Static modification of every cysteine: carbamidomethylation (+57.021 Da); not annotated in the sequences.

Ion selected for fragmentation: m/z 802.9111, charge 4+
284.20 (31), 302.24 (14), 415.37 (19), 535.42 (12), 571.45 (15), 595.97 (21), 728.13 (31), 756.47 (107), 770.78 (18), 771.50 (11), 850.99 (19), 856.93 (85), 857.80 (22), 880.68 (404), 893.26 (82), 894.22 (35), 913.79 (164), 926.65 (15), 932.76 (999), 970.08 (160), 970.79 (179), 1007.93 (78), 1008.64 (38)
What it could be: {"STLLGVAQENGIKIPFECQDGKCGSCLVK": 0.90}
Calculated mass: 3207.5726 Da; Precursor error: +13.3 ppm; Intensity explained: 25%; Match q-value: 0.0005; Measured neutral mass: 3207.615 Da; Stretches of unproven order: S1-T2, G5-V6, A7-I14, P15-D20, G21-K29
Ions assigned: 284.20 is b3-H2O; 302.24 is b3; 415.37 is b4; 571.45 is b6; 595.97 is y15(3+); 893.26 is y15(2+); 970.08 is y26(3+); 970.79 is b18-H2O(2+); 1007.93 is y27(3+); 1008.64 is y9

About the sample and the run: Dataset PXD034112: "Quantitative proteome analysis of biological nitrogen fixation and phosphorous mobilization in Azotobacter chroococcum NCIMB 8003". Conditions of this sample: organism: Azotobacter chroococcum; strain: NCIMB 8003; material: cells. Protease for the digest: trypsin. Instrument: Orbitrap Fusion; fragmentation: CID. MS2 resolution: low (0.5 m/z tolerance).